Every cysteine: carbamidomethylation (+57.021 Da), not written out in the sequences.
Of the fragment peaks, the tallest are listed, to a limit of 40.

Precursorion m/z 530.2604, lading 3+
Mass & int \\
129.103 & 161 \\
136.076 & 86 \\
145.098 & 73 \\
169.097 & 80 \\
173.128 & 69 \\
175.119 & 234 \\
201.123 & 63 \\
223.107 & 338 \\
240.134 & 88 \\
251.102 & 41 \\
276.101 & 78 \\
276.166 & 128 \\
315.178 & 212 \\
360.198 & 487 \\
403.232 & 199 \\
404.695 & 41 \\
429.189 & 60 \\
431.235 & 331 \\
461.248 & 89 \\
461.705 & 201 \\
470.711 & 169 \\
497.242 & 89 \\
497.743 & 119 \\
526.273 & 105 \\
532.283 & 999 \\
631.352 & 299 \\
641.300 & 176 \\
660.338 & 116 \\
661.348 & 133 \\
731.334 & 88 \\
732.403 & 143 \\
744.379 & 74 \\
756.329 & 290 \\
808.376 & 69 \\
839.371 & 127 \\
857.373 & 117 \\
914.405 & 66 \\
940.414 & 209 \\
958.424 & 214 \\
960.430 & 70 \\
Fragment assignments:
173.128,internal TV-CO
175.119,y1
201.123,internal TV
315.178,b3
360.198,y4
429.189,b8^2+
431.235,y5
470.711,b9-H2O^2+
526.273,b5
532.283,y6
631.352,y7
641.300,b6
732.403,y8
756.329,b7
839.371,b8-H2O
857.373,b8
940.414,b9-H2O
958.424,b9
Leading candidate: RGTPNDDTTVTAGGAR, high
Elemental formula: C62H105N23O26; Precursor error: -0.5 ppm; Explained intensity: 64%; Bonds covered: 10 of 15; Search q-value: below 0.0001; Protein match: TonB family protein (MXAN_0821, Q1DE39); Residues: 437-452; Observed mass: 1587.759 Da; Residues the ladder does not order: R1-T3, P4-N5, G13-A15

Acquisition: The sample was sourced from Myxococcus xanthus DK 1622. The sample: strain: DK1622 derivative. Proteolysis: trypsin. Acquisition instrument: Q Exactive.